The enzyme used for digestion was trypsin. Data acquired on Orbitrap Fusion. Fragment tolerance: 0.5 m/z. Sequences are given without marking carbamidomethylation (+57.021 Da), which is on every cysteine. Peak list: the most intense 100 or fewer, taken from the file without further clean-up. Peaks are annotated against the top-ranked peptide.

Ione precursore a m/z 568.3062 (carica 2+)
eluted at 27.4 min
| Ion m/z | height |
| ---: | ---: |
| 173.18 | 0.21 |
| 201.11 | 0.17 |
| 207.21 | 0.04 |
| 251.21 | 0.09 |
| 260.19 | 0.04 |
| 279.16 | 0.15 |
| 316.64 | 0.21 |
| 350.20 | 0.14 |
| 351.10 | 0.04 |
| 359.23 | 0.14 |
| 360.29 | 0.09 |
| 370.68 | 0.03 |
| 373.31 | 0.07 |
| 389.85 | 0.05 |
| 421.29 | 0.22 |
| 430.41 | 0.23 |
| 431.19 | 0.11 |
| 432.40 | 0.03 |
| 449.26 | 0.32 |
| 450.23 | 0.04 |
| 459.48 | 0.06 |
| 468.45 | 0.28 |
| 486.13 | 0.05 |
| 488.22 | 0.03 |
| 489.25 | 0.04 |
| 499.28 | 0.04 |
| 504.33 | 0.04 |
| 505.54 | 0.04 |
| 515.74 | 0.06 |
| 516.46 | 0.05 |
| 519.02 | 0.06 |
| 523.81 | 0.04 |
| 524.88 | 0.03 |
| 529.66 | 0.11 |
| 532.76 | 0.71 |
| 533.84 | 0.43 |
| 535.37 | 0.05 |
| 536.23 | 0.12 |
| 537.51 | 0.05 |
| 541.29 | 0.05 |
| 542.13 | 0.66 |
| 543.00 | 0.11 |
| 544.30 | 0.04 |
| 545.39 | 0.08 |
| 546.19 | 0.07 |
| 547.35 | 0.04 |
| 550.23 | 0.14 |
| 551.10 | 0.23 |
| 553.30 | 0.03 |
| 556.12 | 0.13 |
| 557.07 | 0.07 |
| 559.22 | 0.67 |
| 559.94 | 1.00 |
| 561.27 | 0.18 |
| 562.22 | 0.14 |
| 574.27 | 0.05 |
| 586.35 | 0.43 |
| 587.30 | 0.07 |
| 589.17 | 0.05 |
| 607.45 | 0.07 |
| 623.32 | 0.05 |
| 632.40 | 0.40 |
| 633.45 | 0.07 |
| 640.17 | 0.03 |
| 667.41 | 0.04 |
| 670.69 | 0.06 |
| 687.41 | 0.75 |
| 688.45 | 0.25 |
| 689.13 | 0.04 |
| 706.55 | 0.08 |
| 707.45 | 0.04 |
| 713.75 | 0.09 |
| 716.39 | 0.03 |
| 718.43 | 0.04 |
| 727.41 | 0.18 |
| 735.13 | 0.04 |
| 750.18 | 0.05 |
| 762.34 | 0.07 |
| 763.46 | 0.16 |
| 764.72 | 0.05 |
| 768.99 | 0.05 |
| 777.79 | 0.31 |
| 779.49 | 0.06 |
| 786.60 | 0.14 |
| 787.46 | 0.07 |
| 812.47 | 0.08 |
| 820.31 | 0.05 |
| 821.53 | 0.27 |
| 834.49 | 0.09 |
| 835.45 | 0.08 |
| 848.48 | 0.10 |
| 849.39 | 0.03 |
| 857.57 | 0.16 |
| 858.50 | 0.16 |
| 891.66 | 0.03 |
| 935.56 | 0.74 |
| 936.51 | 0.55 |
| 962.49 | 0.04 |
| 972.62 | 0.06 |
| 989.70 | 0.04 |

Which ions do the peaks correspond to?
m/z 687.41: y7
m/z 559.22: precursor-H2O++
m/z 586.35: y6
m/z 449.26: b4
m/z 430.41: y4
m/z 421.29: a4
m/z 857.57: y9
m/z 279.16: b2
m/z 350.20: b3
m/z 359.23: y3
m/z 786.60: y8
m/z 550.23: b5
m/z 848.48: b9
m/z 251.21: a2
m/z 706.55: b7
m/z 787.46: y8 isotope
m/z 587.30: y6 isotope
m/z 607.45: b6
m/z 972.62: y10
m/z 351.10: b3 isotope
m/z 450.23: b4 isotope
m/z 707.45: b7 isotope
m/z 849.39: b9 isotope

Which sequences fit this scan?
* YDAVTGVAALR | 0.90

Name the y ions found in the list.
y3, y4, y6, y7, y8, y9 and y10.

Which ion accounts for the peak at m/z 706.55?
Peak m/z 706.55 -> b7: the first 7 residues (YDAVTGV), charge 1+.

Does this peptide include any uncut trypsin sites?
Zero.

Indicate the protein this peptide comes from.
Aminotransferase (PTZ04_20580, A0ABT5UUQ3), residues 65 to 75 (not unique: other genes encoding it, 2).